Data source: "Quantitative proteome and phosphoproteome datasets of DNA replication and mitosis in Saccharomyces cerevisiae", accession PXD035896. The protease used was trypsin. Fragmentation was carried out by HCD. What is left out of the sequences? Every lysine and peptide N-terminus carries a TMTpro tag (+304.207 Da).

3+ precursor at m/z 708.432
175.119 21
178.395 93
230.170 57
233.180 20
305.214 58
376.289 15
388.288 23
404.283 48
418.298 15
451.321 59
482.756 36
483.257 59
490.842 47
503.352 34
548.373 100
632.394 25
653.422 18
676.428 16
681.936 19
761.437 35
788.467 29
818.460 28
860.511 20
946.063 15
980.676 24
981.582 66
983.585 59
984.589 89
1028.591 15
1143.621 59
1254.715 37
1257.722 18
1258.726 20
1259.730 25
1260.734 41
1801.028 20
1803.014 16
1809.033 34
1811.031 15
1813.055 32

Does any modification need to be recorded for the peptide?
No, none to report.

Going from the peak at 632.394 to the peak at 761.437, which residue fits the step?
The distance between the peaks is 129.043, which fits the residue mass of glutamate (E), 129.043.

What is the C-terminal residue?
Lysine [K].

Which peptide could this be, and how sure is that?
VVEEGPIDKPK (prob. 99%)

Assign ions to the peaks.
y1: 451.321
y2: 548.373
y3: 980.676
y3++: 490.842
y6++: 653.422
y7++: 681.936
y10++: 860.511
b1: 404.283
b2: 503.352
b3: 632.394
b4: 761.437
b5: 818.460
b7: 1028.591
b8: 1143.621
b9++: 788.467
a1: 376.289
tag ion: 305.214

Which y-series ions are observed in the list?
y1, y2, y3, y6, y7 and y10.

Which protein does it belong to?
Glycylpeptide N-tetradecanoyltransferase (NMT1, P14743), residues 53 to 63.

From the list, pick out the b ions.
b1, b2, b3, b4, b5, b7, b8 and b9.

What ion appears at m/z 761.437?
The identity of the m/z 761.437 peak is b4: the first 4 residues (VVEE), charge 1+.